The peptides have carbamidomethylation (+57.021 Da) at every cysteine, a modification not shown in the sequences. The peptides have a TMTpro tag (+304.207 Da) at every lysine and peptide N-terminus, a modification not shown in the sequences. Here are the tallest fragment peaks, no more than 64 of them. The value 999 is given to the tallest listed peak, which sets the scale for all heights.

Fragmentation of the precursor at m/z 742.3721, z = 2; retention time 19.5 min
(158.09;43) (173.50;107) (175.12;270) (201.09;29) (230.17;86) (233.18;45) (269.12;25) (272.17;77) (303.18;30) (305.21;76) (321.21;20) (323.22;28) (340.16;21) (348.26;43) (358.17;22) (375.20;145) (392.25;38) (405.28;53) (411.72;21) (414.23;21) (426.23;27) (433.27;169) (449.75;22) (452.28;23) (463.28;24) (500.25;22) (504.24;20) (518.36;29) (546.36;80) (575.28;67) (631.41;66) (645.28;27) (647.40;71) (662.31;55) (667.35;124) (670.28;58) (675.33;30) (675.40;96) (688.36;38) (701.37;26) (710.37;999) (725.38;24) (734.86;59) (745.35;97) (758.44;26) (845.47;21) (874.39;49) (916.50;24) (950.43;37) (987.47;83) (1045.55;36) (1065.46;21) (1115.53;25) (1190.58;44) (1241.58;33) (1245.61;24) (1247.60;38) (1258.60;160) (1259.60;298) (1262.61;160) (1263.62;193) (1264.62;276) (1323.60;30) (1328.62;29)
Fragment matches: 175.12 -> y1 | 375.20 -> y3 | 504.24 -> y4 | 575.28 -> y5 | 662.31 -> y6 | 433.27 -> b1 | 546.36 -> b2 | 675.40 -> b3 | 158.09 -> y1-NH3 | 358.17 -> y3-NH3 | 645.28 -> y6-NH3 | 745.35 -> y7-CH4SO | 874.39 -> y8-CH4SO | 987.47 -> y9-CH4SO | 758.44 -> b4-CH4SO | 845.47 -> b5-CH4SO | 916.50 -> b6-CH4SO | 1045.55 -> b7-CH4SO | 405.28 -> a1 | 518.36 -> a2 | 647.40 -> a3 | 710.37 -> precursor-CH4SO^2 | 305.21 -> whole tag
Best hit: QLEM[Oxidation]SAEAER (very high)
Precursor error: -0.8 ppm | Cleavages seen: 8 of 9 | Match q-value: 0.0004 | Observed mass: 1482.730 Da | Order not fixed by the main ion series: A8-E9

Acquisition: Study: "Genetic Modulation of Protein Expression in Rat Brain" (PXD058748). Derived from Rattus norvegicus. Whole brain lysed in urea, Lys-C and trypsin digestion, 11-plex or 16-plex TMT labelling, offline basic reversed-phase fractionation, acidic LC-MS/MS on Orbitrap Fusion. Conditions of this sample: material: whole brain. For digestion, trypsin was used. Instrument: Orbitrap Fusion, HCD.